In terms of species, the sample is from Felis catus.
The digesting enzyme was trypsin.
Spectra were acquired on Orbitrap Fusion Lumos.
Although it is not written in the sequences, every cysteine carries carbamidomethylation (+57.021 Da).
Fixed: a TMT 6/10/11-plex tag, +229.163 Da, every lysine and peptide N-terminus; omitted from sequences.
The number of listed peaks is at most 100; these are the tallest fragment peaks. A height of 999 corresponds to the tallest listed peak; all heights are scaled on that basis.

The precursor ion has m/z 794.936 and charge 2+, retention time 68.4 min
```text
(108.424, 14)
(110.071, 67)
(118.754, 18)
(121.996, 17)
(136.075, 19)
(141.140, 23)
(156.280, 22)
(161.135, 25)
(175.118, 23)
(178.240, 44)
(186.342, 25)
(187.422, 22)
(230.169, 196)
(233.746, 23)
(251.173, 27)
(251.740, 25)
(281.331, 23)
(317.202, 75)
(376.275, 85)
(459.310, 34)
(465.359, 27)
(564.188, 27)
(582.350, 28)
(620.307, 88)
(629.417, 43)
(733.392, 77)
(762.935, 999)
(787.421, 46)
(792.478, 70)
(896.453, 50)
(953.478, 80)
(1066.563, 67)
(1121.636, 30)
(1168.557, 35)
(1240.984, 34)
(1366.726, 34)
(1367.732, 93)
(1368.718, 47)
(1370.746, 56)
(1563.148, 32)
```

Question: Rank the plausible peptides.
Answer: SSSEIYGLM[Oxidation]K, probability 99%

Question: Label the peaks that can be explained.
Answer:
- p-CH4SO(2+), 762.94
- whole tag, 230.17
- b(4), 620.31
- y(1), 376.28
- b(7), 953.48
- b(5), 733.39
- b(1), 317.20
- y(5)-CH4SO, 792.48
- b(8), 1066.56
- b(6), 896.45
- y(4)-CH4SO, 629.42
- y(2)-CH4SO, 459.31
- y(8)-CH4SO, 1121.64
- imm Y, 136.08

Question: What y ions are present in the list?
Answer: y1.

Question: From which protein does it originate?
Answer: glycerol kinase (GK, A0ABI7YSC8), residues 263 to 272; it is shared, with other genes numbering 1.

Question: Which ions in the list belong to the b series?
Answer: b1, b4, b5, b6, b7 and b8.

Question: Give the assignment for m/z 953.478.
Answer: The ion b(7) accounts for m/z 953.478: the first 7 residues (SSSEIYG), charge 1+.